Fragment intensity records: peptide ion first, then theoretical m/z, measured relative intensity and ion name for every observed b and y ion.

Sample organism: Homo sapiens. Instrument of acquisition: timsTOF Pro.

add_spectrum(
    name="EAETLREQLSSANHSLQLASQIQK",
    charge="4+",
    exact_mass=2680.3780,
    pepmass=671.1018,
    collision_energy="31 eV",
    x=[275.171,388.255,544.261,558.325,603.346,674.383,700.362,719.394,762.910,787.467,806.426,862.968,915.526,947.966,957.464,1028.610,1070.548,1115.642],
    intensity=[0.472,0.439,0.456,0.445,0.396,0.670,0.209,0.313,0.390,0.467,1.000,0.330,0.055,0.330,0.203,0.566,0.170,0.126],
    label=["y2","y3","b5","y10++","y5","y6","b6","y13++","y14++","y7","y15++","y16++","y8","b17++","b8","y9","b9","y10"]
)

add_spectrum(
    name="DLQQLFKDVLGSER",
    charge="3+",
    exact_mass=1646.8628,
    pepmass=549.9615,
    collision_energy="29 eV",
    x=[304.162,357.177,391.194,437.245,448.215,452.248,485.235,494.759,561.299,582.325,598.320,646.354,660.367,710.383,745.388,775.394,903.489,1050.558,1087.578],
    intensity=[0.560,0.534,0.356,0.398,0.937,0.377,0.120,1.000,0.921,0.471,0.330,0.581,0.571,0.335,0.366,0.319,0.173,0.335,0.115],
    label=["y2","b3","y3","b7++","y4","y8++","b4","b8++","y5","y10++","b5","y11++","y6","y12++","b6","y7","y8","y9","b9"]
)

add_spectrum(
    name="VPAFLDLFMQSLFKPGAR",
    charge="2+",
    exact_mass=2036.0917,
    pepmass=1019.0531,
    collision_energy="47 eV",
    x=[643.345,675.394,756.429,788.478,1509.781],
    intensity=[0.112,0.483,0.966,1.000,0.854],
    label=["b6","y6","b7","y7","b13"]
)